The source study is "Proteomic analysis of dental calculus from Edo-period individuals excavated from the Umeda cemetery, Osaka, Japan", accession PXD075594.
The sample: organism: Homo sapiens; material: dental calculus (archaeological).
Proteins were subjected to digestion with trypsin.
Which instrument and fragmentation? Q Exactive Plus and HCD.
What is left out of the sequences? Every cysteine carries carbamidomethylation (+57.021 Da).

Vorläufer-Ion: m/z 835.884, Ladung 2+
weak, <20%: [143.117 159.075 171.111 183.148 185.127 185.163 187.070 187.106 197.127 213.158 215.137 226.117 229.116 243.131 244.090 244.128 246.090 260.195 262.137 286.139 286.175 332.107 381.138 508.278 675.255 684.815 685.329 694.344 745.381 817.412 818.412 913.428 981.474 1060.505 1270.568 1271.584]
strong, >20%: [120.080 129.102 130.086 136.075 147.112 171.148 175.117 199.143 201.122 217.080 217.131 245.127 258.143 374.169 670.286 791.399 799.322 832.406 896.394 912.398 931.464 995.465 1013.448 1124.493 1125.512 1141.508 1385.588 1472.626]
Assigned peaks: y1 +K at 147.112, y2 +N(+0.98) at 262.137, y5 +CTF at 670.286, y6 +E at 799.322, y7 +I at 912.398, y8 +T at 1013.448, y9 +Q at 1141.508, y10 +E at 1270.568, y11 +D at 1385.588, y12 +S at 1472.626, b2 +VV at 199.143, b3 +S at 286.175, y1-H2O at 129.102, y1-NH3 at 130.086, y2-H2O at 244.128, y8-H2O at 995.465, y9-NH3 at 1124.493, a2 at 171.148, int(SDE) at 332.107, immonium F at 120.080
Potential peptides:
1. VVSDEQTIECTFN(+0.98)K (0.99)
Mods: deamidation on N13
Share of listed intensity explained: 47%
Precursor neutral mass: 1669.753 Da
Residues the ladder does not order: C10-F12